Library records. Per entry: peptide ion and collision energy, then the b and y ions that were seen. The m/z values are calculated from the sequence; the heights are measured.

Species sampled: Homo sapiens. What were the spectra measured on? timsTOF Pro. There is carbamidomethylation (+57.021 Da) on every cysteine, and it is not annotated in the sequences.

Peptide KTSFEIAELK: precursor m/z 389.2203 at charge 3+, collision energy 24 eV
260.197/8716 y2
389.239/10000 y3
460.277/2949 y4
573.361/6665 y5
593.293/1154 b5
777.414/9102 b7

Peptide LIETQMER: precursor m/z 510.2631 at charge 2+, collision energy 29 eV
227.175/3499 b2
304.162/3586 y2
356.218/3093 b3
435.202/2422 y3
563.261/3499 y4
664.308/8071 y5
793.351/10000 y6
906.435/6455 y7

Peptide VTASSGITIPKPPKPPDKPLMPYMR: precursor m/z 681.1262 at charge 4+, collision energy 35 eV
272.160/6909 b3
359.193/5908 b4
446.225/6909 b5
454.230/8999 y7++
469.223/8184 y3
566.276/10000 y4
616.330/8364 b7
625.361/6548 b13++
672.844/3818 y11++
697.316/4363 y5
833.944/7910 y14++
897.992/6182 y15++
907.453/5273 y7
946.518/5728 y16++
1003.060/6274 y17++
1035.548/6274 y8
1053.584/7090 y18++
1110.126/7183 y19++
1569.828/909 y13

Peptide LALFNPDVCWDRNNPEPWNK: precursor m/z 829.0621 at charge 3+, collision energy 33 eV
298.213/4143 b3
445.281/3149 b4
544.288/3977 y4
559.324/2266 b5
673.330/2761 y5
744.359/3040 b12++
770.383/1713 y6
801.380/4253 b13++
808.357/2817 y12++
858.402/5688 b14++
870.472/6465 b8
963.931/10000 y15++
998.469/3867 y8
1020.953/2542 y16++
1094.487/4641 y17++

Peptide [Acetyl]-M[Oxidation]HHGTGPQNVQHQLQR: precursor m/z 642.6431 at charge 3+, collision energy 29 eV
327.112/5034 b2
405.222/7588 y6++
416.262/5654 y3
464.171/5034 b3
509.712/10000 b9++
544.320/4275 y4
559.246/6553 b10++
624.334/6069 y10++
679.262/8965 b6
681.379/3447 y5
691.805/6621 b12++
731.879/5518 y13++
800.409/3586 y14++
809.438/4758 y6
904.373/2690 b8
1022.549/4138 y8
1117.484/3171 b10
1304.682/5381 y11

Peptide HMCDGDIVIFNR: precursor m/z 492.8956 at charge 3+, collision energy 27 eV
269.107/700 b2
272.586/1500 b4++
289.162/129 y2
301.096/2385 b5++
324.695/1357 y5++
415.152/1315 b7++
436.230/2000 y3
544.164/1658 b4
549.314/10000 y4
601.186/443 b5
648.383/5273 y5
716.213/9272 b6
761.467/514 y6
829.297/3057 b7
876.494/614 y7
928.365/771 b8
933.515/928 y8

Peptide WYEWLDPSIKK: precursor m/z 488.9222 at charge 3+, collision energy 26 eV
275.208/5449 y2
286.692/3203 y5++
344.205/3877 y6++
350.150/3821 b2
388.292/2416 y3
475.324/6909 y4
479.193/5225 b3
558.308/2585 y9++
572.377/10000 y5
639.840/4438 y10++
665.272/2922 b4
687.404/3652 y6
778.356/6406 b5
800.488/4102 y7
986.567/3259 y8
1115.609/2810 y9

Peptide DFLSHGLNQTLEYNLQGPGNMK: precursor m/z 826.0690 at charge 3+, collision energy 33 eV
263.103/3608 b2
366.179/6924 y7++
392.196/5977 y3
422.721/7397 y8++
442.717/8223 b8++
449.218/5029 y4
479.742/4556 y9++
506.746/1361 b9++
546.270/6152 y5
557.270/5801 b10++
561.274/3137 y10++
600.278/7339 b5
603.292/8818 y6
613.812/3965 b11++
657.299/2072 b6
678.333/8760 b12++
731.350/7339 y7
759.865/4319 b13++
770.383/2544 b7
816.886/4792 b14++
844.435/10000 y8
873.428/4082 b15++
884.426/4497 b8
937.458/2781 b16++
958.477/5146 y9
965.968/3076 b17++
1012.485/8223 b9
1113.532/1420 b10
1121.541/4202 y10
1165.547/3313 b21++
1226.616/4023 b11
1355.659/1124 b12
1363.667/651 y12

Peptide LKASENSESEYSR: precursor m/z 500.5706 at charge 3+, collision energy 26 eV
313.223/2598 b3
321.148/3733 y5++
400.255/1884 b4
425.214/4773 y3
529.298/1169 b5
554.257/6655 y4
641.289/10000 y5
643.341/1851 b6
730.373/2208 b7
770.332/5454 y6
857.364/1786 y7
859.416/3181 b8